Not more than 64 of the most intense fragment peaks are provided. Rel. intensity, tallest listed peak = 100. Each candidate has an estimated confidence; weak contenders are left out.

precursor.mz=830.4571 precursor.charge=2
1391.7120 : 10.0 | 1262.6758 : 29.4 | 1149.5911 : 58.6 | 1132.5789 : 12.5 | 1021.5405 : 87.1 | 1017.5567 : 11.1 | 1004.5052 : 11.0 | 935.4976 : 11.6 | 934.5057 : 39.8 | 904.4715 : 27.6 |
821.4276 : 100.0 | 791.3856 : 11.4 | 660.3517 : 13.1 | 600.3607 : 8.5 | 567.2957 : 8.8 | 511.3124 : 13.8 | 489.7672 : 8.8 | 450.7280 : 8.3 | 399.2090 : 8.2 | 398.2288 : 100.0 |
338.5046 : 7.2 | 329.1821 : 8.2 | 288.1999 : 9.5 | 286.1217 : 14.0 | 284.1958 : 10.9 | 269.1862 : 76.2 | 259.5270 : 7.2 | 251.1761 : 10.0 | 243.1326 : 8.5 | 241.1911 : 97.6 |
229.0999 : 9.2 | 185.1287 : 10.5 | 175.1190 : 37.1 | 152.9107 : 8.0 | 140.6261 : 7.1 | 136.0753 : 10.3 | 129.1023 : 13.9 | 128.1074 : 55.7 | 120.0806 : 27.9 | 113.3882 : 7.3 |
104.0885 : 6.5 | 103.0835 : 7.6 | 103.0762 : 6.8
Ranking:
1. (ac)-LLELQSIGTNNFLR 0.80
Peaks accounted for: y1 (175.1190); y2 (288.1999); y7 (821.4276); y8 (934.5057); y9 (1021.5405); y10 (1149.5911); y11 (1262.6758); y12 (1391.7120); b2 (269.1862); b3 (398.2288); b4 (511.3124); y9-NH3 (1004.5052); y10-NH3 (1132.5789); b2-H2O (251.1761); a1 (128.1074); a2 (241.1911); LE internal (243.1326); LQS internal (329.1821); imm(F) (120.0806)

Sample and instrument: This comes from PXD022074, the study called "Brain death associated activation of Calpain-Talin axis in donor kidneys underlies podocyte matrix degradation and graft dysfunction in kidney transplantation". Biological source: Homo sapiens. Sample details: run type: fraction series; material: kidney cortex biopsy, pooled; fraction: gel slice 09. Proteolytic enzyme: trypsin. Acquisition instrument: Q Exactive HF.